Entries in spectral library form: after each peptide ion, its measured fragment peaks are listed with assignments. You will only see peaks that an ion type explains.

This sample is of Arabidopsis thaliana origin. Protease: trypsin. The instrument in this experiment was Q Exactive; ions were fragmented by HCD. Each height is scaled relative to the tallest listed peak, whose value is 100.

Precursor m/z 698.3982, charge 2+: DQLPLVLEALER
175.119=5.94% <y(1)>
183.149=4.55% <int LP-CO>
211.144=7.33% <int LP>
216.098=2.59% <a(2)>
226.082=2.58% <b(2)-H2O>
227.066=5.97% <b(2)-NH3>
244.093=77.88% <b(2)>
310.213=4.03% <int PLV>
357.177=15.07% <b(3)>
488.282=3.05% <y(4)>
520.311=31.18% <y(9)^2>
576.856=6.35% <y(10)^2>
617.325=5.21% <y(5)>
666.384=2.99% <b(6)>
730.411=18.14% <y(6)>
829.480=14.15% <y(7)>
942.561=6.07% <y(8)>
1039.615=100.00% <y(9)>
1152.699=8.31% <y(10)>
Posterior probability: 99%

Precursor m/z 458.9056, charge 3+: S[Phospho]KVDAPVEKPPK
147.113=4.47% <y(1)>
169.134=2.57% <int PV-CO>
197.128=1.47% <int PV>
198.124=6.63% <b(2)-H3PO4>
215.102=1.87% <int VD>
235.160=1.47% <y(4)^2>
244.166=2.75% <y(2)>
286.139=1.16% <int VDA>
290.658=5.88% <b(6)-H3PO4^2>
290.676=1.11% <y(5)-H2O^2>
297.192=4.29% <b(3)-H3PO4>
323.208=2.90% <y(3)-H2O>
339.647=1.47% <b(6)^2>
341.218=21.52% <y(3)>
388.737=2.59% <y(7)-H2O^2>
397.742=15.66% <y(7)^2>
403.241=1.11% <y(11)^3>
412.218=3.70% <b(4)-H3PO4>
426.247=100.00% <p-H3PO4^3>
433.260=6.86% <y(8)^2>
454.266=1.48% <int PVEK>
469.313=4.50% <y(4)>
483.256=23.67% <b(5)-H3PO4>
490.773=4.64% <y(9)^2>
510.196=2.07% <b(4)>
517.286=1.43% <b(10)-H3PO4^2>
531.303=1.09% <y(10)-H2O^2>
540.308=13.10% <y(10)^2>
565.815=1.52% <b(11)-H3PO4^2>
580.346=2.62% <y(5)-H2O>
581.232=8.76% <b(5)>
598.356=15.99% <y(5)>
679.371=2.59% <b(7)-H3PO4>
697.424=7.77% <y(6)>
794.475=4.69% <y(7)>
808.418=2.37% <b(8)-H3PO4>
980.550=1.06% <y(9)>
Posterior probability: 99%